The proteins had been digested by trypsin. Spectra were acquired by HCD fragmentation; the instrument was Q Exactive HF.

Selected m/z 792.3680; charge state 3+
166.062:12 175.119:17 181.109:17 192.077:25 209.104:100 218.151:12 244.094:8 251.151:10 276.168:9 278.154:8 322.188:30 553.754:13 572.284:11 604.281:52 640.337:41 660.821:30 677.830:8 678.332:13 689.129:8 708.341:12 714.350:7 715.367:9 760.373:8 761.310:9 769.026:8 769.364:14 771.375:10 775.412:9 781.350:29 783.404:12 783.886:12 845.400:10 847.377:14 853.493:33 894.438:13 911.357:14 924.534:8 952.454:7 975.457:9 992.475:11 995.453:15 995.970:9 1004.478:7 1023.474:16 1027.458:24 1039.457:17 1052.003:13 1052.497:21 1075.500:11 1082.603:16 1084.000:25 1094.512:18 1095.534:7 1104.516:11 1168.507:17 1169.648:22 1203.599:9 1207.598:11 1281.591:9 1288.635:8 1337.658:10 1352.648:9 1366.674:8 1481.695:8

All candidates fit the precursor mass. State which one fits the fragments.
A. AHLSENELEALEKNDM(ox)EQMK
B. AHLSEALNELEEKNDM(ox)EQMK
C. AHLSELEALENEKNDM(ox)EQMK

Answer: A, AHLSENELEALEKNDM(ox)EQMK.

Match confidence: fairly confident, 90%
Other contenders: AHLSENELEALEKNDMEQM(ox)K (doubtful, 5%)
Annotation for the first candidate:
- y2, 278.154
- y7, 911.357
- y8, 1039.457
- y9, 1168.507
- y10, 1281.591
- y17(2+), 1027.458
- y18(2+), 1084.000
- b2, 209.104
- b3, 322.188
- b7, 781.350
- b8, 894.438
- b9, 1023.474
- b10, 1094.512
- b11, 1207.598
- y8-64, 975.457
- y17-64(2+), 995.453
- y18-64(2+), 1052.003
- a2, 181.109
- y18-64(2+) iso1, 1052.497